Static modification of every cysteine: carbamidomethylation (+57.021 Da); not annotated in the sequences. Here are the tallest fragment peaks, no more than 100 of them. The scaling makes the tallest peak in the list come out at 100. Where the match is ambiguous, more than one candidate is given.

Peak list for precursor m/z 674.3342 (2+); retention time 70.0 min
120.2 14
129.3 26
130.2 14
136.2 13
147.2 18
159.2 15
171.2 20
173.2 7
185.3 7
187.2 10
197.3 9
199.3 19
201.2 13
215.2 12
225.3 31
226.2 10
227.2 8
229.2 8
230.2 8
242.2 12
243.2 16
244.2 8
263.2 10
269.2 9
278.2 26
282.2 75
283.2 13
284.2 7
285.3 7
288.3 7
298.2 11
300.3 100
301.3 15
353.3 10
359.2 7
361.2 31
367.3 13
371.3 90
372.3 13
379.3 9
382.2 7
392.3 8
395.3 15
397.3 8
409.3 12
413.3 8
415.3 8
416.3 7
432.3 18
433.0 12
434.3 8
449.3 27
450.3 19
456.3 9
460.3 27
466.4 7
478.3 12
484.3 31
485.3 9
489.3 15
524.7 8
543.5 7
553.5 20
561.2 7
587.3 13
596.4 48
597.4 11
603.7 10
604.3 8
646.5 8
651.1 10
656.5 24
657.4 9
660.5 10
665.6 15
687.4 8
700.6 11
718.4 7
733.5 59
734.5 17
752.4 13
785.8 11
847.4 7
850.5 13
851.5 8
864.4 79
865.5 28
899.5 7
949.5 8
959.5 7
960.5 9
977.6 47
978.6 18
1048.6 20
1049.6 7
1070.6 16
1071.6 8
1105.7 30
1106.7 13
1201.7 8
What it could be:
1. [+27.9949]-LTGAIMHFGNMK | fairly confident
Theoretical neutral mass: 1346.6475 Da | Matched intensity: 62% | Bonds covered: 10 of 11 | Stretches of unproven order: L1-T2
Labelled peaks:
b3: 300.3
b4: 371.3
y7: 864.4
b3-H2O: 282.2
y6: 733.5
y5: 596.4
y8: 977.6
b2-H2O: 225.3
b5: 484.3
y10: 1105.7
y7 isotope: 865.5
y4: 449.3
y1-H2O: 129.3
y2: 278.2
y10^2: 553.5
y9: 1048.6
y8 isotope: 978.6
y1: 147.2
y4-NH3: 432.3
b10: 1070.6
b2: 243.2
precursor-H2O^2: 665.6
y8^2: 489.3
immonium F: 120.2
y6^2: 367.3
b7: 752.4
b4 isotope: 372.3
y10 isotope: 1106.7
y7^2: 433.0
a2: 215.2
b4-H2O: 353.3
b5 isotope: 485.3
a5: 456.3
y8-NH3: 960.5
b10 isotope: 1071.6
y9^2: 524.7
b11: 1201.7
y3: 392.3
y9 isotope: 1049.6
y7-NH3: 847.4
b8: 899.5
b5-H2O: 466.4
y8-H2O: 959.5

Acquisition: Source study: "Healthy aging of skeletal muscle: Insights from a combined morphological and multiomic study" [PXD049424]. The sample comes from Homo sapiens. Sample conditions: material: skeletal muscle biopsy; clinical group: healthy (no neuromuscular disorder); extract: whole tissue protein lysate, tryptic digest. Digest: trypsin. Instrument: Orbitrap Fusion Lumos; fragmentation: HCD. The fragment scans are low resolution (about ±0.5 m/z).